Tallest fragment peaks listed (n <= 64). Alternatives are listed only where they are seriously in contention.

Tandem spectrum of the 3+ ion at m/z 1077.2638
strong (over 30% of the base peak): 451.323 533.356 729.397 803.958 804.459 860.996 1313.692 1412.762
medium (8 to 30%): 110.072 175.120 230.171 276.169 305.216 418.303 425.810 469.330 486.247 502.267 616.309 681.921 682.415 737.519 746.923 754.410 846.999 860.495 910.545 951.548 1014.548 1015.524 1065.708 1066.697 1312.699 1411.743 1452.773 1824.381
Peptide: (tmtpro)-K(tmtpro)LSQPAEEDLVVGLQGLDLNPETR - 0.90
Modified residues: a TMTpro tag on the N-terminus and a TMTpro tag on K1; Formula: C129[13C]14H239N33[15N]4O46; Theoretical neutral mass: 3228.7851 Da; Error: -4.8 ppm; Explained intensity: 66%; Source protein: Protein deacetylase HDAC6 (Hdac6, Q9Z2V5); Protein's organism: Mus musculus; Residues the ladder does not order: P5-E7, E8-D9, G13-D18, P21-E22
Peaks accounted for:
mz,ion
175.120,y1
276.169,y2
305.216,cleaved tag
425.810,b2^2+
469.330,b3^2+
502.267,y4
533.356,b4^2+
616.309,y5
681.921,b7^2+
729.397,y6
737.519,b1
746.923,y14-H2O^2+
803.958,b9^2+
804.459,b9^2+ 13C
860.495,b10^2+
860.996,b10^2+ 13C
1065.708,b4
1312.699,y12
1313.692,y12 13C

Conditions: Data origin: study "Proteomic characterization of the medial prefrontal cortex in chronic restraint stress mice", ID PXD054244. Sample source (organism): Mus musculus. Sample conditions: material: medial prefrontal cortex. Proteolysis: trypsin. The peptides were measured on Orbitrap Fusion Lumos.